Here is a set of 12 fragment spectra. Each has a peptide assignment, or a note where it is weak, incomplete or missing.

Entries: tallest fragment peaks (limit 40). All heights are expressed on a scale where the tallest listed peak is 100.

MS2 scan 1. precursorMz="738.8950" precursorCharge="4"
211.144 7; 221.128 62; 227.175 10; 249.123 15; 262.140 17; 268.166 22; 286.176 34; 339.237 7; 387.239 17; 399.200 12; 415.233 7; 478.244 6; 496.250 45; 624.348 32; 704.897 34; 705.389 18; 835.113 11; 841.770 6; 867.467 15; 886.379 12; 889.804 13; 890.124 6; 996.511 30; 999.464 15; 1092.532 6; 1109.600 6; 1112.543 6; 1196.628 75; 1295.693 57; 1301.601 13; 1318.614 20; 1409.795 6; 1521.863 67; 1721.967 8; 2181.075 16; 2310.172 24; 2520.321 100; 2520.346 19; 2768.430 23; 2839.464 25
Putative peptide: LATFPLKDDDDSLLLVSIEKDKPHDK (prob. 0.99)
Error: +0.6 ppm | Protein's organism: Nitrososphaera viennensis
Interpreted peaks:
y22	2520.32
y10	1196.63
y13	1521.86
TF-CO internal	221.13
y11	1295.69
y4	496.25
b3	286.18
y12(2+)	704.90
y5	624.35
y8	996.51
y25	2839.46
y20	2310.17
y24	2768.43
b3-H2O	268.17
b12	1318.61
y2	262.14
y7	867.47
TF internal	249.12
y23(3+)	889.80
b12-NH3	1301.60
y3	399.20
LL internal	227.18
y15	1721.97
PL internal	211.14
b4-H2O	415.23
PLK internal	339.24
y4-H2O	478.24
y9	1109.60

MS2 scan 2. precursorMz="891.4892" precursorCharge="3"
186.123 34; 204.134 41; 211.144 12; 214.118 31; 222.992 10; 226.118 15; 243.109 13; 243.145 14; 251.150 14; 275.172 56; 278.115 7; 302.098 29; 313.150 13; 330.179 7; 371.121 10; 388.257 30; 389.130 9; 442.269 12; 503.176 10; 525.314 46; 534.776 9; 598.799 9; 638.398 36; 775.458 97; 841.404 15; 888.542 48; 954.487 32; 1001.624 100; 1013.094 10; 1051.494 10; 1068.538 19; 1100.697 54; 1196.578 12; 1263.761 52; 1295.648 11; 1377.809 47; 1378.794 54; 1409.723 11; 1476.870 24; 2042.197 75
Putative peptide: GDESNKPLLNQVNYVLLHLHLAGK (prob. 0.99)
Error: +0.4 ppm | Protein's organism: Nitrososphaera viennensis
Interpreted peaks:
y9	1001.62
y7	775.46
y18	2042.20
y3	275.17
y10	1100.70
y11	1263.76
y8	888.54
y12	1377.81
y5	525.31
y2	204.13
y6	638.40
y2-H2O	186.12
b9	954.49
VN internal	214.12
y4	388.26
b3	302.10
y13	1476.87
b10	1068.54
b8	841.40
LH internal	251.15
NK internal	243.15
NQ internal	243.11
PL internal	211.14
b11	1196.58
b12	1295.65
b5	503.18
b10-NH3	1051.49
y18-NH3(2+)	1013.09
b4-H2O	371.12
b10(2+)	534.78
b11(2+)	598.80
b4	389.13
NY internal	278.12
SNK internal	330.18

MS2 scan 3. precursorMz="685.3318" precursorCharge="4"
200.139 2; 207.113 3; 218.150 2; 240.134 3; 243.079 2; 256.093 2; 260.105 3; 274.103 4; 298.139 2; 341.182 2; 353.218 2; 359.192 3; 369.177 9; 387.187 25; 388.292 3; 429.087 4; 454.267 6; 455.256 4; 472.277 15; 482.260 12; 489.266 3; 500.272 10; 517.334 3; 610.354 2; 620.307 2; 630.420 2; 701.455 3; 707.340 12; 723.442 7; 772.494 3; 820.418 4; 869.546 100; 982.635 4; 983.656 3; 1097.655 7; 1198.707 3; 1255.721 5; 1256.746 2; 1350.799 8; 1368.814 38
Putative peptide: MQSFEDSKITKPEAYYISMGDVAK (prob. 0.90)
Error: +0.1 ppm | Protein's organism: Nitrososphaera viennensis
Interpreted peaks:
y7	707.34
y8	820.42
b2	260.11
y5	489.27
y6	620.31
y2	218.15
b2-NH3	243.08
y2-H2O	200.14

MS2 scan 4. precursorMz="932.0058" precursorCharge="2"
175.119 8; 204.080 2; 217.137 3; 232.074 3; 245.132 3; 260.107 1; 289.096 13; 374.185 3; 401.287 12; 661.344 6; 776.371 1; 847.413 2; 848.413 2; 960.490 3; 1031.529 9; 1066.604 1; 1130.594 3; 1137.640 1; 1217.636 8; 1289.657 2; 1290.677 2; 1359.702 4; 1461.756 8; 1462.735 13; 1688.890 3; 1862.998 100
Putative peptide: MIFSVMASPNRIDILR (prob. 0.60)
Interpreted peaks:
prec	1863.00
y3	401.29
y1	175.12
a2	217.14
b15	1688.89
b2	245.13
y9-NH3	1066.60
y10-NH3	1137.64

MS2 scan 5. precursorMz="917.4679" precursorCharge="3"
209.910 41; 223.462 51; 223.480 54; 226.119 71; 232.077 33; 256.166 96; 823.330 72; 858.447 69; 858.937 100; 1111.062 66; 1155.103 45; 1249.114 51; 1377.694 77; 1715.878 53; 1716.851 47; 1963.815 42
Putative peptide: IAASTSYLDLPQLLEAIKNAEDSC[Carbamidomethyl]K (prob. 0.60)
Interpreted peaks:
b3	256.17
y12	1377.69
y7	823.33
y15(2+)	858.45
y15	1715.88

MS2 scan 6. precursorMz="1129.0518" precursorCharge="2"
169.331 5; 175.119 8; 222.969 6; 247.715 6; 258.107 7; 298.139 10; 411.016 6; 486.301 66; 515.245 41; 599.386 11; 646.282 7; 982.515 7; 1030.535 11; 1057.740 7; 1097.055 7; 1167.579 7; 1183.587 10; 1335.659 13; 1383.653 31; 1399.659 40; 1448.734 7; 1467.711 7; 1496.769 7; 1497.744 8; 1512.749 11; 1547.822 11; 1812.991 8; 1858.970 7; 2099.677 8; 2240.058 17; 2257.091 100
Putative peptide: DSIQAMVISEHGENM[Oxidation]LPLTR (prob. 0.80)
Interpreted peaks:
prec	2257.09
y4	486.30
b5	515.25
y12	1399.66
y12-CH4SO	1335.66
y14-CH4SO	1547.82
y5	599.39
y13	1512.75
y10	1183.59
b3-H2O	298.14
y1	175.12
prec-CH4SO(2+)	1097.06
b6	646.28

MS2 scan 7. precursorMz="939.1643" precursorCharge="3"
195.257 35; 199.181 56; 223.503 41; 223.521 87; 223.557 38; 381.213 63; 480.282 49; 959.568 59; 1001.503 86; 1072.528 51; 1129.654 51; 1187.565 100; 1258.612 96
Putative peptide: LLKEYGAIAVALTDVADASYIQEFSK (prob. 0.90)
Error: +0.7 ppm | Protein's organism: Nitrososphaera viennensis
Interpreted peaks:
y10	1187.57
y11	1258.61
y8	1001.50
y3	381.21
b9	959.57
a2	199.18
y9	1072.53
b11	1129.65
b9(2+)	480.28

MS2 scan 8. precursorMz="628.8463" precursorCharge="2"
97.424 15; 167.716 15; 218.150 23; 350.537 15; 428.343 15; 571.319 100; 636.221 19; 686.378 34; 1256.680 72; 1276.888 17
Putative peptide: VRLSDPEIEAK (prob. 0.60)
Interpreted peaks:
b5	571.32
prec	1256.68
y6	686.38
y2	218.15

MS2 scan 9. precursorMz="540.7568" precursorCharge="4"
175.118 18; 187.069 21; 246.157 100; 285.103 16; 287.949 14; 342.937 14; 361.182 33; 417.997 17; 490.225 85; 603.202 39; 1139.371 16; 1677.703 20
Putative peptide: M[Oxidation]HC[Carbamidomethyl]TGLEGEGIKEIVEDAR (prob. 0.90)
Error: -0.3 ppm | Protein's organism: Nitrososphaera viennensis
Interpreted peaks:
y2	246.16
y4	490.23
b5	603.20
y3	361.18
y1	175.12
b2	285.10

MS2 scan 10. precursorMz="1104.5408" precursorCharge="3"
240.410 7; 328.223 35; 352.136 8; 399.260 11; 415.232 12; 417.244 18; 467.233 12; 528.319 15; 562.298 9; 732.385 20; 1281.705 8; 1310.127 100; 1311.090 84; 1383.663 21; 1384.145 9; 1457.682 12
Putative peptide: TILAFFPAAESPVC[Carbamidomethyl]TAEMC[Carbamidomethyl]VIRDSLDELR (prob. 0.60)
Interpreted peaks:
y23(2+)	1310.13
b3	328.22
y24(2+)	1383.66
y6	732.39
y3	417.24
b5-H2O	528.32
b4	399.26

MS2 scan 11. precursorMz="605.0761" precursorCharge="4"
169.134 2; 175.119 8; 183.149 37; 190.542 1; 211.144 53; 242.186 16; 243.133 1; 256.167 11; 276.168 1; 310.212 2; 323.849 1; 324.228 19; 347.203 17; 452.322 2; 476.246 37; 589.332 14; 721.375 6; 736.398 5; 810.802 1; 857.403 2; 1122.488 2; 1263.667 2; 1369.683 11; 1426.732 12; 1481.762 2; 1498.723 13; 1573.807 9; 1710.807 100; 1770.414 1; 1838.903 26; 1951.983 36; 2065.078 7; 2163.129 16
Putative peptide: GVVPLLKPDEARNEYFIEATR (prob. 0.99)
Error: +0.1 ppm | Protein's organism: Nitrososphaera viennensis
Interpreted peaks:
y14	1710.81
PL internal	211.14
PL-CO internal	183.15
y4	476.25
y16	1951.98
y15	1838.90
PLL internal	324.23
y3	347.20
LK internal	242.19
y5	589.33
y12	1498.72
b3	256.17
y11	1369.68
y1	175.12
y17	2065.08
y18(3+)	721.38
y6	736.40
PLLK internal	452.32
VPL internal	310.21
y2	276.17
IE internal	243.13

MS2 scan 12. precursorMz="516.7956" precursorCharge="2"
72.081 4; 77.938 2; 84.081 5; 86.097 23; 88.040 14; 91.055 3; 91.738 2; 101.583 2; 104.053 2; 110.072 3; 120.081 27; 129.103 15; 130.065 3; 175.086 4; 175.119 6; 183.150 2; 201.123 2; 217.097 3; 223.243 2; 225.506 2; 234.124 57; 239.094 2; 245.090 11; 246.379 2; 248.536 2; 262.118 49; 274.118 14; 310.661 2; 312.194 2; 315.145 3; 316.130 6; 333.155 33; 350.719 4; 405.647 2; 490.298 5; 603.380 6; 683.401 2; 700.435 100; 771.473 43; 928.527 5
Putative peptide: NFAPLTLTR (prob. 0.99)
Error: +0.3 ppm | Protein's organism: Nitrososphaera viennensis
Interpreted peaks:
y6	700.44
a2	234.12
b2	262.12
y7	771.47
b3	333.16
immonium F	120.08
immonium L/I	86.10
b2-NH3	245.09
y1	175.12
b3-NH3	316.13
y5	603.38
y4	490.30
y6(2+)	350.72
b3-H2O	315.15
PLT internal	312.19

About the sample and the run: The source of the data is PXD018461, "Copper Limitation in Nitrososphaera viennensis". The biological source of the sample is Nitrososphaera viennensis EN76. The peptides come from proteins digested with trypsin. Recorded on Q Exactive Plus. Processing: isotope clusters collapsed and converted to charge 1; other peaks left as measured.